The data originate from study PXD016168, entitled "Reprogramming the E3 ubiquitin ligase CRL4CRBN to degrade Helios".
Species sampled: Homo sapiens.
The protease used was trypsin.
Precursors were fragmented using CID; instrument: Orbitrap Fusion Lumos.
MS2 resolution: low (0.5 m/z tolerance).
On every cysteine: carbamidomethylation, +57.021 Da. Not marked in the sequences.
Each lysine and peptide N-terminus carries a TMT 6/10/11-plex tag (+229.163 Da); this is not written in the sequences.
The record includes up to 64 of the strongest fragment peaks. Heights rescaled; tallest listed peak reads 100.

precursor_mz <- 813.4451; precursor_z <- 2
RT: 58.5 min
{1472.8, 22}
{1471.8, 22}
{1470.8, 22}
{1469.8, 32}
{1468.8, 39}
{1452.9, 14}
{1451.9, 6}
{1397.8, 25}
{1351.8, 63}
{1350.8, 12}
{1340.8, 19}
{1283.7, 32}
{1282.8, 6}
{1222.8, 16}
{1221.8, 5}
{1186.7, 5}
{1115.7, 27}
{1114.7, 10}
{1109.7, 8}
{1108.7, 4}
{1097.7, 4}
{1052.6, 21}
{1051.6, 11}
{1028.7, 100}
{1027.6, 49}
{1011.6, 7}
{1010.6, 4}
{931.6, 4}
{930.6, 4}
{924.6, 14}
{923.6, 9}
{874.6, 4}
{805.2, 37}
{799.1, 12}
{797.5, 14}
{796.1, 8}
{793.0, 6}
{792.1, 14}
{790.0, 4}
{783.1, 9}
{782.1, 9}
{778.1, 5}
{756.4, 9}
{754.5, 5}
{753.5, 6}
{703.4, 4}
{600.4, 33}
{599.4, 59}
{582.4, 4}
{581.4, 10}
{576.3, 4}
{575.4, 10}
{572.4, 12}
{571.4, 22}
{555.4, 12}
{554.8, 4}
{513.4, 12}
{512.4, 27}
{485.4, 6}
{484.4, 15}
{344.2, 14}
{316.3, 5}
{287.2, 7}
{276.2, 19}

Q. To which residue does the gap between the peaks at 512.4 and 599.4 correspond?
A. That is a gap of 87.0, so it matches serine (S) (residue mass 87.0).

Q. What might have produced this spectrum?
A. GGPASPGGLQGLETR (prob. 99%)

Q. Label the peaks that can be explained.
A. 276.2 [y2], 287.2 [b1], 316.3 [a2], 344.2 [b2], 484.4 [a4], 512.4 [b4], 513.4 [b4 13C], 571.4 [a5], 575.4 [y5], 576.3 [y5 13C], 581.4 [b5-H2O], 599.4 [b5], 703.4 [y6], 753.5 [b7], 923.6 [b9], 930.6 [y9], 1010.6 [y10-NH3], 1027.6 [y10], 1051.6 [b10], 1097.7 [y11-NH3], 1108.7 [b11], 1114.7 [y11], 1221.8 [b12], 1282.8 [y13], 1350.8 [b13], 1451.9 [b14]

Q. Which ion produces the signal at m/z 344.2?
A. m/z 344.2 = b2; the first 2 residues (GG), charge 1+.

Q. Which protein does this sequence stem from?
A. Holliday junction recognition protein (HJURP, Q8NCD3), residues 469 to 483.